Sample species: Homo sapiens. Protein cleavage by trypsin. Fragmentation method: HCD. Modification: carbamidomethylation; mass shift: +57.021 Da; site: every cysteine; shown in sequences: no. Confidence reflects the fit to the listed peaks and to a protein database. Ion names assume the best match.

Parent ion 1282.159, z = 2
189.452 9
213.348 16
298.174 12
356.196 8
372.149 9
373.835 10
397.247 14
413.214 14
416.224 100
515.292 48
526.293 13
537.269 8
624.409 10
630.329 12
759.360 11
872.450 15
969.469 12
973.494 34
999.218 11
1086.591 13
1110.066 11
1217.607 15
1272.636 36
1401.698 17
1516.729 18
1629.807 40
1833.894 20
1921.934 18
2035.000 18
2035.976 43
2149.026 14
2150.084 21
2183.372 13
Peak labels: 298.174 [b3-H2O+]; 397.247 [b4-H2O+]; 416.224 [y4+]; 515.292 [y5+]; 630.329 [y6+]; 759.360 [y7+]; 872.450 [y8+]; 973.494 [y9+]; 1086.591 [y10+]; 1272.636 [y11+]; 1401.698 [y12+]; 1516.729 [y13+]; 1629.807 [y14+]; 1833.894 [y16+]; 2035.000 [y18+]
Top candidate: LTTVLNSGFLDEWLTLEDVPSGR via the M+1 peak - fair, 80%; LTTVLN[Deamidated]SGFLDEWLTLEDVPSGR - speculative, 10%
Source protein: Extended synaptotagmin-1 (ESYT1, Q9BSJ8); Taxon: Homo sapiens; Observed mass: 2562.303 Da (M+1 peak)